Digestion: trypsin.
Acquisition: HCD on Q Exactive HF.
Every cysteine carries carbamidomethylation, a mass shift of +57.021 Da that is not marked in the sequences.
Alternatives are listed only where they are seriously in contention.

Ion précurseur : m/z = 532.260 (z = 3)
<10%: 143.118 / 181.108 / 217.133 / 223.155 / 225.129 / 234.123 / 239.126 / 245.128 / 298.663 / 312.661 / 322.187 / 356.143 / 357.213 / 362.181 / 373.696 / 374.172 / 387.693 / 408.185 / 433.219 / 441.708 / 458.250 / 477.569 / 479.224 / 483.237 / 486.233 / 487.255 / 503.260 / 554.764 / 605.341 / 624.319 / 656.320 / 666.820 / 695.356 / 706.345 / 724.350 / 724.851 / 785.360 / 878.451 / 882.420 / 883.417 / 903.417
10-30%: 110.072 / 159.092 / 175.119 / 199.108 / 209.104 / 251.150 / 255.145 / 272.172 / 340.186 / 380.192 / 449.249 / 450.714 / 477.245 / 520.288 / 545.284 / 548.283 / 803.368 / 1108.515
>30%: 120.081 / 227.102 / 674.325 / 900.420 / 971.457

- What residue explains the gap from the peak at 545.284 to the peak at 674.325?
  Observed difference: 129.041. Matching residue: glutamate (E). Residue mass: 129.043.

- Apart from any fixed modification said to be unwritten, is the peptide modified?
  No, none to report.

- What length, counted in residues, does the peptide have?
  13 residues.

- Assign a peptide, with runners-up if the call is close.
  FPELHAPEESWPR (99%)

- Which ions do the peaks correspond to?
  120.08: imm F
900.42: y7
674.33: y5
227.10: internal PE
971.46: y8
545.28: y4
450.71: y7++
548.28: internal PELHA
803.37: y6
272.17: y2
110.07: imm H
477.25: internal PELH
209.10: internal HA
199.11: internal PE-CO
255.15: y2-NH3
380.19: internal ELH
251.15: internal LH
1108.52: y9
340.19: internal PEL
159.09: imm W
175.12: y1
554.76: y9++
724.85: y12++ isotope
362.18: internal ELH-H2O
724.35: y12++
458.25: y3
322.19: internal LHA
217.13: a2
312.66: b5++
441.71: y7-H2O++
356.14: internal PEE
785.36: y6-H2O
483.24: y12+++
181.11: internal HA-CO
245.13: b2
695.36: b6
223.16: internal LH-CO
656.32: y5-H2O
624.32: b5
374.17: b3
883.42: y7-H2O isotope
486.23: y8++
882.42: y7-H2O
487.26: b4
666.82: y11-H2O++